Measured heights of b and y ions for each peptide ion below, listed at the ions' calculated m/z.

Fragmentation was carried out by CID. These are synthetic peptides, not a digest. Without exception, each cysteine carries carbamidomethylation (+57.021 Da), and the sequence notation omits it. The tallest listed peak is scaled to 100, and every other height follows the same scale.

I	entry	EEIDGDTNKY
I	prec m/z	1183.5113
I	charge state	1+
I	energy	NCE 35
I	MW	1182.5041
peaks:
peak 372.177 I=2 b3
peak 424.219 I=7 y3
peak 487.203 I=1 b4
peak 525.267 I=34 y4
peak 544.225 I=1 b5
peak 640.294 I=6 y5
peak 659.252 I=5 b6
peak 697.315 I=100 y6
peak 760.300 I=9 b7
peak 812.342 I=32 y7
peak 874.342 I=10 b8
peak 925.426 I=39 y8
peak 1002.437 I=20 b9
peak 1054.469 I=12 y9
$$$$

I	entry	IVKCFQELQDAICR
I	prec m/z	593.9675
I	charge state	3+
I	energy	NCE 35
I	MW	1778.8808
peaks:
peak 171.131 I=1 b3^2
peak 175.119 I=1 y1
peak 213.160 I=8 b2
peak 251.146 I=1 b4^2
peak 260.139 I=1 y4^2
peak 317.652 I=1 y5^2
peak 324.681 I=1 b5^2
peak 335.150 I=22 y2
peak 341.255 I=2 b3
peak 381.682 I=13 y6^2
peak 388.710 I=5 b6^2
peak 438.224 I=15 y7^2
peak 448.234 I=37 y3
peak 453.231 I=14 b7^2
peak 501.285 I=7 b4
peak 502.745 I=4 y8^2
peak 509.773 I=23 b8^2
peak 519.271 I=35 y4
peak 566.774 I=9 y9^2
peak 573.802 I=37 b9^2
peak 631.316 I=48 b10^2
peak 634.298 I=92 y5
peak 640.309 I=3 y10^2
peak 648.354 I=7 b5
peak 666.834 I=32 b11^2
peak 720.324 I=9 y11^2
peak 723.376 I=11 b12^2
peak 762.356 I=74 y6
peak 776.412 I=22 b6
peak 784.371 I=100 y12^2
peak 803.392 I=7 b13^2
peak 833.906 I=9 y13^2
peak 875.440 I=9 y7
peak 905.455 I=16 b7
peak 1004.483 I=6 y8
peak 1018.539 I=18 b8
peak 1132.542 I=1 y9
peak 1146.598 I=1 b9
peak 1261.625 I=1 b10
peak 1279.610 I=1 y10
peak 1332.662 I=1 b11
peak 1439.641 I=1 y11
peak 1445.746 I=1 b12
$$$$

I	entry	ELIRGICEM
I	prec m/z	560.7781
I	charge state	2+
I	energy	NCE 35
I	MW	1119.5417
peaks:
peak 243.134 I=4 b2
peak 279.101 I=31 y2
peak 285.174 I=1 b5^2
peak 356.218 I=3 b3
peak 383.173 I=1 y6^2
peak 439.132 I=33 y3
peak 512.319 I=12 b4
peak 552.216 I=100 y4
peak 569.341 I=2 b5
peak 609.237 I=4 y5
peak 682.425 I=16 b6
peak 765.338 I=10 y6
peak 842.455 I=15 b7
peak 878.422 I=7 y7
peak 971.498 I=7 b8
peak 991.506 I=1 y8
$$$$

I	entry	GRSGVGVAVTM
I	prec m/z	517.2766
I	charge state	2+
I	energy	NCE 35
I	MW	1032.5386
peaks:
peak 150.058 I=4 y1
peak 214.130 I=1 b2
peak 229.130 I=1 b5^2
peak 251.106 I=60 y2
peak 301.162 I=1 b3
peak 307.174 I=1 b7^2
peak 342.693 I=4 b8^2
peak 350.174 I=10 y3
peak 358.183 I=1 b4
peak 392.227 I=17 b9^2
peak 421.212 I=20 y4
peak 442.751 I=72 b10^2
peak 457.252 I=9 b5
peak 488.766 I=20 y10^2
peak 514.273 I=1 b6
peak 520.280 I=1 y5
peak 577.301 I=5 y6
peak 613.342 I=34 b7
peak 676.370 I=1 y7
peak 684.379 I=22 b8
peak 733.391 I=1 y8
peak 783.447 I=100 b9
peak 820.423 I=3 y9
peak 884.495 I=16 b10
peak 976.524 I=1 y10
$$$$

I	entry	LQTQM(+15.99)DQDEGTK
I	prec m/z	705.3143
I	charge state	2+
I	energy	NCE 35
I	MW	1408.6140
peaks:
peak 242.150 I=36 b2
peak 248.160 I=3 y2
peak 305.182 I=13 y3
peak 343.198 I=3 b3
peak 434.225 I=7 y4
peak 470.190 I=4 y8^2
peak 471.256 I=3 b4
peak 534.219 I=10 y9^2
peak 549.251 I=21 y5
peak 584.743 I=24 y10^2
peak 618.292 I=30 b5
peak 648.772 I=34 y11^2
peak 677.310 I=43 y6
peak 733.319 I=4 b6
peak 792.337 I=54 y7
peak 861.377 I=75 b7
peak 939.372 I=47 y8
peak 976.404 I=31 b8
peak 1067.431 I=23 y9
peak 1105.447 I=64 b9
peak 1168.479 I=100 y10
peak 1263.516 I=9 b11
$$$$

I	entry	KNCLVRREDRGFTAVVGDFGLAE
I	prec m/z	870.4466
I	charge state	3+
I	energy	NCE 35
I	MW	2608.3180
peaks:
peak 243.145 I=1 b2
peak 308.168 I=1 b5^2
peak 332.182 I=1 y3
peak 386.218 I=1 b6^2
peak 389.203 I=9 y4
peak 403.176 I=1 b3
peak 464.269 I=4 b7^2
peak 516.260 I=3 b4
peak 528.790 I=15 b8^2
peak 536.271 I=18 y5
peak 586.304 I=50 b9^2
peak 615.328 I=4 b5
peak 651.298 I=2 y6
peak 664.354 I=8 b10^2
peak 692.865 I=27 b11^2
peak 708.320 I=3 y7
peak 766.399 I=6 b12^2
peak 771.429 I=7 b6
peak 777.383 I=7 y15^2
peak 807.388 I=11 y8
peak 816.923 I=4 b13^2
peak 841.905 I=9 y16^2
peak 852.442 I=32 b14^2
peak 901.976 I=8 b15^2
peak 906.457 I=2 y9
peak 919.955 I=8 y17^2
peak 927.531 I=16 b7
peak 951.510 I=8 b16^2
peak 980.021 I=10 b17^2
peak 998.006 I=5 y18^2
peak 1037.534 I=100 b18^2
peak 1047.540 I=4 y19^2
peak 1056.573 I=4 b8
peak 1078.542 I=3 y11
peak 1104.082 I=3 y20^2
peak 1111.068 I=9 b19^2
peak 1171.600 I=7 b9
peak 1184.097 I=4 y21^2
peak 1196.121 I=17 b21^2
peak 1225.610 I=5 y12
peak 1231.640 I=7 b22^2
peak 1241.119 I=8 y22^2
peak 1282.631 I=3 y13
peak 1327.701 I=1 b10
peak 1438.733 I=16 y14
peak 1531.791 I=1 b12
peak 1553.759 I=4 y15
peak 1682.802 I=1 y16
peak 1703.876 I=1 b14
$$$$

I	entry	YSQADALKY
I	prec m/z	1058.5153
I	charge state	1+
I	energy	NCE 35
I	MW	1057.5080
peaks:
peak 310.176 I=5 y2
peak 379.161 I=6 b3
peak 423.260 I=6 y3
peak 450.198 I=9 b4
peak 494.297 I=28 y4
peak 565.225 I=19 b5
peak 609.324 I=17 y5
peak 636.262 I=38 b6
peak 680.361 I=12 y6
peak 749.346 I=100 b7
peak 808.420 I=9 y7
peak 877.441 I=24 b8
peak 895.452 I=24 y8
$$$$

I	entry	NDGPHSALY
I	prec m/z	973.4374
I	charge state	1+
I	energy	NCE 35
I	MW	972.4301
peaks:
peak 287.099 I=1 b3
peak 453.234 I=1 y4
peak 521.210 I=9 b5
peak 590.293 I=16 y5
peak 608.242 I=15 b6
peak 679.279 I=34 b7
peak 687.346 I=7 y6
peak 744.367 I=46 y7
peak 792.363 I=100 b8
peak 859.394 I=4 y8
$$$$

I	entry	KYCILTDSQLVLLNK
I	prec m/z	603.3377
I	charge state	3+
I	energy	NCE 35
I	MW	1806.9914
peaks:
peak 244.166 I=6 y4^2
peak 261.156 I=23 y2
peak 283.144 I=1 b4^2
peak 292.166 I=1 b2
peak 293.700 I=3 y5^2
peak 339.686 I=5 b5^2
peak 350.242 I=9 y6^2
peak 374.240 I=49 y3
peak 390.210 I=6 b6^2
peak 414.271 I=7 y7^2
peak 447.723 I=3 b7^2
peak 452.196 I=7 b3
peak 457.787 I=7 y8^2
peak 487.324 I=74 y4
peak 491.239 I=19 b8^2
peak 515.301 I=4 y9^2
peak 555.268 I=31 b9^2
peak 565.280 I=26 b4
peak 586.392 I=100 y5
peak 611.810 I=31 b10^2
peak 622.366 I=5 y11^2
peak 661.345 I=35 b11^2
peak 678.364 I=28 b5
peak 699.476 I=55 y6
peak 717.887 I=32 b12^2
peak 774.429 I=68 b13^2
peak 779.412 I=11 b6
peak 827.535 I=8 y7
peak 831.450 I=45 b14^2
peak 840.455 I=2 y14^2
peak 894.439 I=10 b7
peak 914.567 I=4 y8
peak 981.471 I=7 b8
peak 1029.594 I=3 y9
peak 1109.530 I=13 b9
peak 1130.642 I=3 y10
peak 1222.614 I=3 b10
peak 1243.726 I=1 y11
peak 1321.682 I=2 b11
peak 1434.766 I=1 b12
peak 1516.840 I=1 y13
peak 1547.850 I=1 b13
$$$$

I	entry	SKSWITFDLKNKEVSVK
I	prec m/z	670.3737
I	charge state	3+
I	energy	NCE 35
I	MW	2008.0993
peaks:
peak 216.134 I=3 b2
peak 245.126 I=1 b4^2
peak 246.181 I=1 y2
peak 281.166 I=1 y5^2
peak 303.166 I=1 b3
peak 333.213 I=1 y3
peak 345.213 I=1 y6^2
peak 352.192 I=1 b6^2
peak 402.235 I=1 y7^2
peak 432.282 I=3 y4
peak 466.282 I=2 y8^2
peak 483.240 I=1 b8^2
peak 489.246 I=2 b4
peak 522.824 I=21 y9^2
peak 539.782 I=1 b9^2
peak 561.324 I=2 y5
peak 580.338 I=3 y10^2
peak 602.330 I=3 b5
peak 660.851 I=11 b11^2
peak 689.419 I=2 y6
peak 703.377 I=1 b6
peak 704.396 I=6 y12^2
peak 724.898 I=1 b12^2
peak 760.938 I=6 y13^2
peak 789.420 I=3 b13^2
peak 803.462 I=7 y7
peak 838.954 I=2 b14^2
peak 850.446 I=2 b7
peak 853.977 I=25 y14^2
peak 882.470 I=2 b15^2
peak 897.493 I=100 y15^2
peak 931.557 I=7 y8
peak 932.004 I=7 b16^2
peak 961.541 I=1 y16^2
peak 965.473 I=8 b8
peak 1044.641 I=1 y9
peak 1078.557 I=2 b9
peak 1159.668 I=1 y10
peak 1206.652 I=1 b10
peak 1306.737 I=1 y11
peak 1407.784 I=1 y12
peak 1520.868 I=1 y13
$$$$

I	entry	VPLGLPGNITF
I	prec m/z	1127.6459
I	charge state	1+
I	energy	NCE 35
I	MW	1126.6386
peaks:
peak 367.234 I=1 b4
peak 380.218 I=1 y3
peak 480.318 I=4 b5
peak 494.261 I=1 y4
peak 551.282 I=1 y5
peak 577.371 I=1 b6
peak 634.392 I=3 b7
peak 648.335 I=100 y6
peak 748.435 I=8 b8
peak 761.419 I=6 y7
peak 818.441 I=5 y8
peak 861.519 I=27 b9
peak 931.525 I=3 y9
peak 962.567 I=11 b10
peak 1028.578 I=7 y10
$$$$

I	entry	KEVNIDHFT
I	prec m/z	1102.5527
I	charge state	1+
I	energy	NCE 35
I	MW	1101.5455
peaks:
peak 357.213 I=2 b3
peak 404.193 I=100 y3
peak 471.256 I=14 b4
peak 519.220 I=4 y4
peak 584.340 I=5 b5
peak 632.304 I=4 y5
peak 699.367 I=3 b6
peak 746.347 I=38 y6
peak 836.426 I=1 b7
peak 845.415 I=3 y7
peak 974.458 I=8 y8
peak 983.495 I=12 b8
$$$$

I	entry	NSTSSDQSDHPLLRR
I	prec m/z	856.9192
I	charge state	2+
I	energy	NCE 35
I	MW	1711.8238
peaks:
peak 303.130 I=1 b3
peak 331.220 I=3 y2
peak 390.162 I=1 b4
peak 444.304 I=3 y3
peak 477.194 I=1 b5
peak 497.283 I=3 y8^2
peak 530.202 I=1 b10^2
peak 557.388 I=5 y4
peak 561.312 I=23 y9^2
peak 578.729 I=1 b11^2
peak 592.221 I=4 b6
peak 635.271 I=15 b12^2
peak 654.441 I=7 y5
peak 662.342 I=2 y11^2
peak 705.858 I=4 y12^2
peak 720.279 I=6 b7
peak 756.382 I=8 y13^2
peak 791.500 I=100 y6
peak 807.312 I=7 b8
peak 906.527 I=2 y7
peak 922.338 I=35 b9
peak 993.559 I=1 y8
peak 1059.397 I=6 b10
peak 1121.617 I=2 y9
peak 1156.450 I=1 b11
peak 1236.644 I=1 y10
peak 1269.534 I=2 b12
peak 1323.676 I=1 y11
peak 1382.618 I=1 b13
peak 1410.708 I=1 y12
peak 1538.719 I=4 b14
$$$$